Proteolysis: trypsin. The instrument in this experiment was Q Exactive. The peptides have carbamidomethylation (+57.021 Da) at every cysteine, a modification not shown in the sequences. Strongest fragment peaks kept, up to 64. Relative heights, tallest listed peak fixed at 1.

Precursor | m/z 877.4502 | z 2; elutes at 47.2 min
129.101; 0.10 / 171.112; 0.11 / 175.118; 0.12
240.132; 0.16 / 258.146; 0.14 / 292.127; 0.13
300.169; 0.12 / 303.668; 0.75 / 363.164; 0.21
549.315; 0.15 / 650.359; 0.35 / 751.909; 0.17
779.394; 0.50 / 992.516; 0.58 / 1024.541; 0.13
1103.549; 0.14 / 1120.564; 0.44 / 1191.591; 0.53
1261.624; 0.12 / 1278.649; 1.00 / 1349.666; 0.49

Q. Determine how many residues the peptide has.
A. Residue count: 16.

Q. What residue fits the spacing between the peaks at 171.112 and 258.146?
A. Observed difference: 87.034. Matching residue: serine (S). Residue mass: 87.032.

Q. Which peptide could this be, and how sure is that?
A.
1) IGSFASAQNVETFLNR, probability 0.99

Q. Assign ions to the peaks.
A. b2 = 171.11, y1 = 175.12, b3-H2O = 240.13, b3 = 258.15, int(GSF) = 292.13, int(GSFA) = 363.16, y4 = 549.32, y5 = 650.36, y6 = 779.39, y8 = 992.52, y9-NH3 = 1103.55, y9 = 1120.56, y10 = 1191.59, y11-NH3 = 1261.62, y11 = 1278.65, y12 = 1349.67

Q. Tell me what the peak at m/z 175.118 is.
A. The signal at m/z 175.118 corresponds to y1, namely the last residue (R), charge 1+.

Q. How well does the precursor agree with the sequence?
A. Referenced to the computed m/z of 877.4470, the error is +3.6 ppm.

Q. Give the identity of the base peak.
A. You are looking at y11 at m/z 1278.649, which corresponds to the last 11 residues (SAQNVETFLNR), charge 1+.

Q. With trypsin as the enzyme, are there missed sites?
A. None were missed.